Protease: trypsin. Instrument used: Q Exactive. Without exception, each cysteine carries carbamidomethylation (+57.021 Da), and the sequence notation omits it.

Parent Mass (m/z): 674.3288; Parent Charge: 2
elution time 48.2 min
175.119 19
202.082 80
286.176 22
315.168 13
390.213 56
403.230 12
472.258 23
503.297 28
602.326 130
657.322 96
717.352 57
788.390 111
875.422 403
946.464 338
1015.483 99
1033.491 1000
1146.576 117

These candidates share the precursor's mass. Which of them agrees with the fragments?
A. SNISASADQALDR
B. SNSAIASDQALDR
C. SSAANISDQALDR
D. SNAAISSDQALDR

A, peptide SNISASADQALDR. Matched b and y ions by option: 11 for A, 7 for B, 4 for C and 6 for D.

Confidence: 0.99
Fragment annotation:
- 175.119: y1
- 202.082: b2
- 315.168: b3
- 403.230: y3
- 602.326: y5
- 717.352: y6
- 788.390: y7
- 875.422: y8
- 946.464: y9
- 1015.483: y10-H2O
- 1033.491: y10
- 1146.576: y11